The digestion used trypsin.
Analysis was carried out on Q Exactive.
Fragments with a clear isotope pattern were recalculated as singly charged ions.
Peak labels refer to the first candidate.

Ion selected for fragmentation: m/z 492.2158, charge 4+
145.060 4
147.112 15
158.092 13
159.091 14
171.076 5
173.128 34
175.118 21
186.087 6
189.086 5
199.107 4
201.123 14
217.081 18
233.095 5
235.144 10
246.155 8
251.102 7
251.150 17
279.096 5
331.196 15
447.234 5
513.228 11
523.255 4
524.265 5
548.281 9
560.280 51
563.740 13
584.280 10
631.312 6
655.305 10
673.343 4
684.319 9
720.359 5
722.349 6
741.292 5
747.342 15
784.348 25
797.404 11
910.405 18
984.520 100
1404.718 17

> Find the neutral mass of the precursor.
The calculation (m/z − 1.00728) × 4 returns 1964.834 Da.

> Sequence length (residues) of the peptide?
17 residues.

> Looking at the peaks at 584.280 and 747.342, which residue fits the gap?
Gap: 163.062 | Match: tyrosine (Y) | Residue mass: 163.063

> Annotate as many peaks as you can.
147.112 is y1 +K, 584.280 is y5, 747.342 is y6 +Y, 910.405 is y7 +Y, 513.228 is y8^2+ +D, 563.740 is y9^2+ +T, 251.150 is b2 +LH, 741.292 is b7

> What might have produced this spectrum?
LHC[+57.0215]GESGVTDYYAHNDK (0.99)